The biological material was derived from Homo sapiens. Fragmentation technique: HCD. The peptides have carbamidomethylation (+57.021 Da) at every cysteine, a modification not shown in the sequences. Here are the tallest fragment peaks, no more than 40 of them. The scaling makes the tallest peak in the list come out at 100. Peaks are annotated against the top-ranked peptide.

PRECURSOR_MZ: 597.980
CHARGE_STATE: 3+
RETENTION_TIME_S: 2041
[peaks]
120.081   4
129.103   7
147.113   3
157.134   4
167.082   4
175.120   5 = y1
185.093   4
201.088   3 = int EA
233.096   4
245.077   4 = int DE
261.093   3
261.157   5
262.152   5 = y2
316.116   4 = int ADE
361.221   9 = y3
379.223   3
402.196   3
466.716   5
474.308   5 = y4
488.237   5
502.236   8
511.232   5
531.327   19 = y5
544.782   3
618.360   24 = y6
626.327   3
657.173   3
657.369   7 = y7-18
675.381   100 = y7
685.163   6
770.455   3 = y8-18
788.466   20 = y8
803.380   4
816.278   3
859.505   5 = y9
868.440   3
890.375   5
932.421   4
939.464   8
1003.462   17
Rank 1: ARKMMADEALGSGLVSR [0.99]
PTMs: none | Formula: C73H130N24O24S2 | Share of listed intensity explained: 63% | From protein: Delta(3,5)-Delta(2,4)-dienoyl-CoA isomerase, mitochondrial (ECH1, Q13011) | Residues: 229-245 | Order not fixed by the main ion series: A1-E8